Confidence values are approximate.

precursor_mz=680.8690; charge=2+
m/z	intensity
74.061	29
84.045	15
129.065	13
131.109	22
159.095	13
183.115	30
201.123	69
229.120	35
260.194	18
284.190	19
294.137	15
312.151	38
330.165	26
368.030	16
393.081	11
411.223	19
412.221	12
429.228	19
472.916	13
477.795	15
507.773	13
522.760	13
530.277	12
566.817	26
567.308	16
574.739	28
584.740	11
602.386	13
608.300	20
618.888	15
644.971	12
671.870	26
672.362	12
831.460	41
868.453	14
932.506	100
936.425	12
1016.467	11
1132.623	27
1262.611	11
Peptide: EVTVTNDGATILK (very strong, 99%)
Modified residues: none | Theoretical neutral mass: 1359.7246 Da | Matched intensity: 63% | Backbone bonds with an ion: 6 of 12 | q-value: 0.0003 | Measured neutral mass: 1359.723 Da | Order not fixed by the main ion series: E1-V2, N6-D7, G8-I11, L12-K13
Identified fragments: 74.061 imm T, 84.045 imm E-18, 129.065 int. GA, 201.123 a2, 229.120 b2, 260.194 y2, 312.151 b3-18, 330.165 b3, 411.223 b4-18, 429.228 b4, 507.773 y10-17^2, 530.277 b5, 566.817 y11^2, 602.386 y6, 671.870 precursor-18^2, 672.362 precursor-17^2, 831.460 y8, 932.506 y9, 1132.623 y11

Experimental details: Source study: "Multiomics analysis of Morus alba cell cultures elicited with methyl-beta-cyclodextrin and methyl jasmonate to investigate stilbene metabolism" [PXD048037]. Organism: Morus alba. Conditions of this sample: material: suspension culture cells; extract: total protein, phenol extraction, tryptic digest; time: 24 h. Peptides were produced with trypsin as the protease. How were the spectra acquired? On 6550 iFunnel Q-TOF LC/MS, using CID.